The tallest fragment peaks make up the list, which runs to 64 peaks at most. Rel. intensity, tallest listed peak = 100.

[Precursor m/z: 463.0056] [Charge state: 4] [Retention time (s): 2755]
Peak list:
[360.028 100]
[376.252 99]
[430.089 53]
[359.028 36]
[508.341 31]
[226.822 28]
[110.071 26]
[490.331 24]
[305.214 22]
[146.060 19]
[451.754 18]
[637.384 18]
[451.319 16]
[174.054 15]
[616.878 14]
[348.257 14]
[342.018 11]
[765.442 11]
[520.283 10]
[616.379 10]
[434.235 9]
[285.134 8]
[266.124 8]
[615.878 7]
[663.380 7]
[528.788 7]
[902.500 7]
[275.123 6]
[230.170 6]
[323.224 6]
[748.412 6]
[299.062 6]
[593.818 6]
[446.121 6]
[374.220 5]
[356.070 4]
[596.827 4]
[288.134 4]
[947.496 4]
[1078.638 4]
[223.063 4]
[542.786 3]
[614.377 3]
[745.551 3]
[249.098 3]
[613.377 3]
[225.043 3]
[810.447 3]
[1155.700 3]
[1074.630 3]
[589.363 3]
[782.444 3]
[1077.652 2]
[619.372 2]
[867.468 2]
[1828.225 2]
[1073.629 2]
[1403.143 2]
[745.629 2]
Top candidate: [+304.2071]-APW[+3.9949]FHHQEGK[+304.2071]
Estimated confidence: 90%
Chemical formula: C73[13C]14H127N19[15N]4O21
Theoretical neutral mass: 1847.9928 Da
Error: +0.3 ppm
Intensity explained: 44%
Bond coverage: 8 of 9
Precursor neutral mass: 1847.993 Da
Stretches of unproven order: P2-W3
Peaks accounted for: 376.252 b1; 508.341 y2; 110.071 imm H; 490.331 y2-18; 305.214 tag ion; 451.754 y5^2+; 637.384 y3; 451.319 y1; 348.257 a1; 765.442 y4; 520.283 y6^2+; 663.380 b3; 902.500 y5; 748.412 y4-17; 593.818 y7^2+; 374.220 y4-18^2+; 542.786 b6^2+; 810.447 b4; 619.372 y3-18

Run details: Digest: trypsin. Mass spectrometer: Orbitrap Fusion Lumos.